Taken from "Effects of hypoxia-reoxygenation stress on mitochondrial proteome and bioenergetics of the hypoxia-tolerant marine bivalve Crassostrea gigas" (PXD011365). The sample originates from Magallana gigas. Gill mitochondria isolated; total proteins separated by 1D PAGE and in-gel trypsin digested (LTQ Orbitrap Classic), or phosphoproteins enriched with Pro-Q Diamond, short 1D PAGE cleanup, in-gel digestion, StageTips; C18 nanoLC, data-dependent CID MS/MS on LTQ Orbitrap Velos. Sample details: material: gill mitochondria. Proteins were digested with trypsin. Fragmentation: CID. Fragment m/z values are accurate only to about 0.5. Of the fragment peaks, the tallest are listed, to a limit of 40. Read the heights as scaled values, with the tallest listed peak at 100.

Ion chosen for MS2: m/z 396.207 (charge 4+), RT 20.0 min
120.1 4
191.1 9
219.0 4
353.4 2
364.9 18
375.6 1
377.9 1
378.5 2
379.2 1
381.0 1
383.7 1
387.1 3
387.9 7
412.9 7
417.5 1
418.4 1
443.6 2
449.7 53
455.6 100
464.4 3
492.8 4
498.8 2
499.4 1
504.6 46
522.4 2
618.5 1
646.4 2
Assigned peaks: imm. F = 120.1, a2 = 191.1, b2 = 219.0, y10^3 = 412.9, y11^3 = 455.6, y12^3 = 504.6
Suggested sequence: AFQSWKETTAKER
Confidence: 0.95
Modifications: none; Calculated monoisotopic mass: 1580.7947 Da; Share of listed intensity explained: 61%; Backbone bonds with an ion: 3 of 12; Precursor neutral mass: 1580.799 Da